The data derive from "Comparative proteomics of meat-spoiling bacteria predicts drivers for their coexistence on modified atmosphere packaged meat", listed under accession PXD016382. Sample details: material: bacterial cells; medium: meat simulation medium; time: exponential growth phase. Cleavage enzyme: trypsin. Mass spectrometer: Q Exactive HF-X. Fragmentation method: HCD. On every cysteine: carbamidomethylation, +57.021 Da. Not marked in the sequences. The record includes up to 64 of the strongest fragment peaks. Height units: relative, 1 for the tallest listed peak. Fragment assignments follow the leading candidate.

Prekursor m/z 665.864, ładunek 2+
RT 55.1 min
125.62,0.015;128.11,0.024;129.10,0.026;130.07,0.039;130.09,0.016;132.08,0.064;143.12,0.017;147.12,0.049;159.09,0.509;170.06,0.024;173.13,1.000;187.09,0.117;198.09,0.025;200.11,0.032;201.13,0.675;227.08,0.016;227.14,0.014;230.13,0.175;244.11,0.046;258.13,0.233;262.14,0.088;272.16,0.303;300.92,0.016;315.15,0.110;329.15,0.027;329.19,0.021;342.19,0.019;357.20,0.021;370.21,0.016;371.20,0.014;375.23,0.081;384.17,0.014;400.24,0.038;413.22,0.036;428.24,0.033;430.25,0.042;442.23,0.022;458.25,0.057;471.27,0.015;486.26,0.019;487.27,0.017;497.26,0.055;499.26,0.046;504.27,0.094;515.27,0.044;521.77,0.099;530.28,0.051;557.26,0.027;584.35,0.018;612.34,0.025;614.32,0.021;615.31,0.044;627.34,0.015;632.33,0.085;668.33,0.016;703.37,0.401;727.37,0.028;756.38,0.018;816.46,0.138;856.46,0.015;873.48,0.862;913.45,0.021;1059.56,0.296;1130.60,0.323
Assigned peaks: 129.10 y1-H2O, 130.09 y1-NH3, 147.12 y1, 159.09 imm W, 173.13 a2, 200.11 int. AQ, 201.13 b2, 230.13 int. AW-CO, 244.11 int. WG, 258.13 int. AW, 262.14 y2, 272.16 b3, 315.15 int. AWG, 329.15 int. AQE, 357.20 int. WGI, 370.21 int. GIAQ, 375.23 y3, 428.24 y8-H2O²⁺, 430.25 a4, 442.23 int. IAQE, 458.25 b4, 487.27 a5, 497.26 b5-H2O, 504.27 y4, 515.27 b5, 521.77 y9-NH3²⁺, 530.28 y9²⁺, 614.32 y5-H2O, 615.31 y5-NH3, 632.33 y5, 703.37 y6, 816.46 y7, 856.46 y8-NH3, 873.48 y8, 1059.56 y9, 1130.60 y10
Leading candidate: SIAWGIAQELDK - very strong
Mods: none
Calculated monoisotopic mass: 1329.6929 Da
Intensity explained: 89%
Bond coverage: 10 of 11
From protein: Enoyl-[acyl-carrier-protein] reductase [NADH] (fabI, A0A1D2KV25)
Protein positions: 20-31
Organism: Brochothrix thermosphacta
Measured neutral mass: 1329.713 Da